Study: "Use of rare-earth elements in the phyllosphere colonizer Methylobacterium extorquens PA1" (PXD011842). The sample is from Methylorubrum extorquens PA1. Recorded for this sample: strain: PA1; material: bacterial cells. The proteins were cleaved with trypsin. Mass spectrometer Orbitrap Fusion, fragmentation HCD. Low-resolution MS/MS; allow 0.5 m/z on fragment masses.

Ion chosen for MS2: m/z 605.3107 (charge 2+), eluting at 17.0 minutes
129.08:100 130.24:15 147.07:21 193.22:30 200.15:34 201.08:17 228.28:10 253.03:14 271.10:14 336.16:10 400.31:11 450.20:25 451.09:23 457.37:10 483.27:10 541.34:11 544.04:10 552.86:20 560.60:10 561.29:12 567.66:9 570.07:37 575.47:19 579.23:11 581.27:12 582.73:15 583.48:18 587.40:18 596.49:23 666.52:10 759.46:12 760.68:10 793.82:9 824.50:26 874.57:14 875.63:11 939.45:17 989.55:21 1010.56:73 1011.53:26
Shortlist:
1. AKAN(+0.98)GTTDGFVK	0.98
Formula: C52H84N14O19 | Mass error: +2.6 ppm | Order not fixed by the main ion series: G5-T6, T7-D8, G9-V11
Ion assignments: 129.08 y1-H2O | 147.07 y1 | 200.15 b2 | 228.28 y2-H2O | 253.03 b3-H2O | 271.10 b3 | 450.20 y4 | 570.07 y11^2+ | 596.49 precursor-H2O^2+ | 666.52 y6 | 824.50 y8 | 939.45 y9 | 1010.56 y10 | 1011.53 y10 13C